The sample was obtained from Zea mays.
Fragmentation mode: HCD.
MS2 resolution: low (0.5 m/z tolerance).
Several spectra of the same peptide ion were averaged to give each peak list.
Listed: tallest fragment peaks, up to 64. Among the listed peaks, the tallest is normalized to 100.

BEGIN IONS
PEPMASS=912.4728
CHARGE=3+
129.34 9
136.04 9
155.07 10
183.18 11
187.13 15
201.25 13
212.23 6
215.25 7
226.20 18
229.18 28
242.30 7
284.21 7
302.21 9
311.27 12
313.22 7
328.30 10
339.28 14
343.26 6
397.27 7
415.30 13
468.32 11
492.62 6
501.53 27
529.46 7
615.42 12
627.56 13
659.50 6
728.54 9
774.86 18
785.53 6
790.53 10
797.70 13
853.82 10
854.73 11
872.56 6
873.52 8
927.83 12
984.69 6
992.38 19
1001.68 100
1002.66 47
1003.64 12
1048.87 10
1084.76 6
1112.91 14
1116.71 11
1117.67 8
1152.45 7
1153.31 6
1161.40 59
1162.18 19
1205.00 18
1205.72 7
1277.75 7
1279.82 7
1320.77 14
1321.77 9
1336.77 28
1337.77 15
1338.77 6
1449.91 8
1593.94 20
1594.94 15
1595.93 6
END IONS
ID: LDVSPGAIEFLGSLGYDPNYGARPVK, 99%
Modified residues: none | Elemental formula: C125H191N31O38 | Order not fixed by the main ion series: L1-D2, G6-A7, F10-L11, G12-S13, P18-N19, G21-R23, P24-K26
Peak labels: y(9) at 1001.68; y(22)²⁺ at 1161.40; y(9) isotope at 1002.66; b(2) at 229.18; y(12) at 1336.77; y(9)²⁺ at 501.53; y(15) at 1593.94; y(18)²⁺ at 992.38; y(22)³⁺ at 774.86; y(23)²⁺ at 1205.00; y(12) isotope at 1337.77; y(15) isotope at 1594.94; y(21)²⁺ at 1112.91; a(2) at 201.25; y(6) at 627.56; y(15)²⁺ at 797.70; b(4) at 415.30; b(3)-NH3 at 311.27; y(17)²⁺ at 927.83; y(10) at 1116.71; b(3) at 328.30; y(19)²⁺ at 1048.87; y(7) at 790.53; immonium Y at 136.04; y(10) isotope at 1117.67; y(13) at 1449.91; b(4)-H2O at 397.27; y(11) at 1279.82; y(9)-NH3 at 984.69; b(2)-NH3 at 212.23; y(3) at 343.26